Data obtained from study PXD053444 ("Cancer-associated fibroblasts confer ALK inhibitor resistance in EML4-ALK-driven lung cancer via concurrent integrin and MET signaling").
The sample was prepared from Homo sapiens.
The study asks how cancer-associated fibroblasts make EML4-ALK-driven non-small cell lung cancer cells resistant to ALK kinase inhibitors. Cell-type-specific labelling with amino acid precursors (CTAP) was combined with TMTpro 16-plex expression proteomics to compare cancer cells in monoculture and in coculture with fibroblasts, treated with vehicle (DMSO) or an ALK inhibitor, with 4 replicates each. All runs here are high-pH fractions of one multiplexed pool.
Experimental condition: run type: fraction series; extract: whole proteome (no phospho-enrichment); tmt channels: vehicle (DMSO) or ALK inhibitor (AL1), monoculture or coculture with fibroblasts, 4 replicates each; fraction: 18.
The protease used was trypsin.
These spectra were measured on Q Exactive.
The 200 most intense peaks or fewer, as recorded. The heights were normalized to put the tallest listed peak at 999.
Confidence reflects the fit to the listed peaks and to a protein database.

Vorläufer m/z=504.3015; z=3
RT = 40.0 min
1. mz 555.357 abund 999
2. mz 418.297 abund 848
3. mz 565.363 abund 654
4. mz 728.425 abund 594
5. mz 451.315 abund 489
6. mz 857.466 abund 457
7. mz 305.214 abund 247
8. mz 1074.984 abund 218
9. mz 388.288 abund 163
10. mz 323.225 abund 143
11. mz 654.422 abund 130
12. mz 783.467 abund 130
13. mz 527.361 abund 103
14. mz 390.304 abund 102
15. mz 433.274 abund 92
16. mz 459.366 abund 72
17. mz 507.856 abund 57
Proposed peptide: (tmtpro)-LHVEYNK(tmtpro), probability 0.99
Modified residues: a TMTpro tag on the N-terminus and a TMTpro tag on K7
Calculated monoisotopic mass: 1509.8801 Da
Error: +1.7 ppm
Share of listed intensity explained: 86%
From protein: PHD finger protein 14 (PHF14, O94880)
Protein positions: 654-660
Species: Homo sapiens
Neutral mass: 1509.883 Da
Order not fixed by the main ion series: none
Fragment assignments: whole tag at 305.214 | a1+ at 390.304 | b1+ at 418.297 | y1+ at 451.315 | a2+ at 527.361 | b2+ at 555.357 | y2+ at 565.363 | b3+ at 654.422 | y3+ at 728.425 | b4+ at 783.467 | y4+ at 857.466